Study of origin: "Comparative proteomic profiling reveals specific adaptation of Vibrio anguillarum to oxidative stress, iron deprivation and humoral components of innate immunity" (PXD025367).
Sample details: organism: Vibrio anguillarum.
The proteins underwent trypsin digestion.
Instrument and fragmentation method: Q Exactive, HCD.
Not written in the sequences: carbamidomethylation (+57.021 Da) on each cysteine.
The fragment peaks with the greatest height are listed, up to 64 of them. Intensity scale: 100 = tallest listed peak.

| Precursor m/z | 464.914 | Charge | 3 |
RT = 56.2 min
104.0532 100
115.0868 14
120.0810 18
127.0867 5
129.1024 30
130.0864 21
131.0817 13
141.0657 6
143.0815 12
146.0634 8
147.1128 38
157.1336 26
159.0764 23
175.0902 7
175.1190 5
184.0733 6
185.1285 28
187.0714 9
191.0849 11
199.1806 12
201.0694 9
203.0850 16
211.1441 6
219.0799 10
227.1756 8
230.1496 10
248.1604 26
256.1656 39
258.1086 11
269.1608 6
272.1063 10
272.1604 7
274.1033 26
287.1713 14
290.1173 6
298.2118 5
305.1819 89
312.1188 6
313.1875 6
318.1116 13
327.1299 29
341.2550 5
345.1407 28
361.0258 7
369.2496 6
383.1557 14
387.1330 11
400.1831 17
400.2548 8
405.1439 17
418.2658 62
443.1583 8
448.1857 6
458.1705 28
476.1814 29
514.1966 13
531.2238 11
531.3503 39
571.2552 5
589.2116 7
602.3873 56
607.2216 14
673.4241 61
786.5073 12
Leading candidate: MSADAMLAALLGTK, 0.99
Calculated monoisotopic mass: 1391.7153 Da
Matched intensity: 86%
Bonds covered: 12 of 13
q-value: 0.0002
Precursor neutral mass: 1391.720 Da
Residues the ladder does not order: M1-S2
Annotated peaks:
104.0532,immonium M
115.0868,int(AA-CO)
129.1024,y1-H2O
130.0864,y1-NH3
131.0817,int(SA-CO)
141.0657,int(SA-H2O)
143.0815,int(AA)
147.1128,y1
157.1336,int(LA-CO)
159.0764,int(SA)
175.0902,int(AM-CO)
185.1285,int(LA)
187.0714,int(AD)
191.0849,a2
199.1806,int(LL-CO)
201.0694,b2-H2O
203.0850,int(AM)
219.0799,b2
227.1756,int(LL)
230.1496,y2-H2O
248.1604,y2
256.1656,int(LAA)
258.1086,int(ADA)
272.1063,b3-H2O
272.1604,int(LGT)
274.1033,int(SAD)
287.1713,y3-H2O
290.1173,b3
298.2118,int(ALL)
305.1819,y3
318.1116,int(DAM)
345.1407,int(SADA)
369.2496,int(LAAL)
387.1330,b4-H2O
400.2548,y4-H2O
405.1439,b4
418.2658,y4
448.1857,a5
458.1705,b5-H2O
476.1814,b5
531.3503,y5
589.2116,b6-H2O
602.3873,y6
607.2216,b6
673.4241,y7
786.5073,y8